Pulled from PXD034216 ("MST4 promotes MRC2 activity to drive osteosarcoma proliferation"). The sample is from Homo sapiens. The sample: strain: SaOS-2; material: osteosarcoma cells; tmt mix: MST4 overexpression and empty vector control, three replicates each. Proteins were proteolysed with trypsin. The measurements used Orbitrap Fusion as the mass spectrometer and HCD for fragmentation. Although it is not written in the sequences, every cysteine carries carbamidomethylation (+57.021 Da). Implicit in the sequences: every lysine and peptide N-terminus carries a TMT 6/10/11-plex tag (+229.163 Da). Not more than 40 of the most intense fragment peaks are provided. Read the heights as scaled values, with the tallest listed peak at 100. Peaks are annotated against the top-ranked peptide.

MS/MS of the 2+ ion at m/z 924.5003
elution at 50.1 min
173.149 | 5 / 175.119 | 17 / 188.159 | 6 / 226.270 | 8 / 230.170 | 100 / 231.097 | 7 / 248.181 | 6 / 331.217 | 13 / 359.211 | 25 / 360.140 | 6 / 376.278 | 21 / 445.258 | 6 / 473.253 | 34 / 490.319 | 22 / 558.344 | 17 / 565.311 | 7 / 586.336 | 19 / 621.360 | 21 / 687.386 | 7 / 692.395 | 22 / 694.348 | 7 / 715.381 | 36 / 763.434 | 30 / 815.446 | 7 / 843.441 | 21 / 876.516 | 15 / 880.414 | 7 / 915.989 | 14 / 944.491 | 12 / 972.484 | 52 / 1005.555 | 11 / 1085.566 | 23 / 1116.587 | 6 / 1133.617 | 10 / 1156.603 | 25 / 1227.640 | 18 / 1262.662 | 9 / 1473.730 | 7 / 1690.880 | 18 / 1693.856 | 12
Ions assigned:
- tag ion, 230.170
- a1, 331.217
- b1, 359.211
- y1, 376.278
- a2, 445.258
- b2, 473.253
- y2, 490.319
- a3, 558.344
- b3, 586.336
- y3, 621.360
- a4, 687.386
- y4, 692.395
- b4, 715.381
- y5, 763.434
- a5, 815.446
- b5, 843.441
- y6, 876.516
- parent-17^2, 915.989
- a6, 944.491
- b6, 972.484
- y7, 1005.555
- b7, 1085.566
- y8-17, 1116.587
- y8, 1133.617
- b8, 1156.603
- b9, 1227.640
- y9, 1262.662
Matches:
#1 ENLEQEIAAMNK - 99%
PTMs: only the fixed ones | Elemental formula: C73[13C]8H136N18[15N]2O26S | Monoisotopic mass: 1846.9864 Da | Matched intensity: 84% | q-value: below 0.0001 | Protein match: Mitofusin-2 (MFN2, O95140)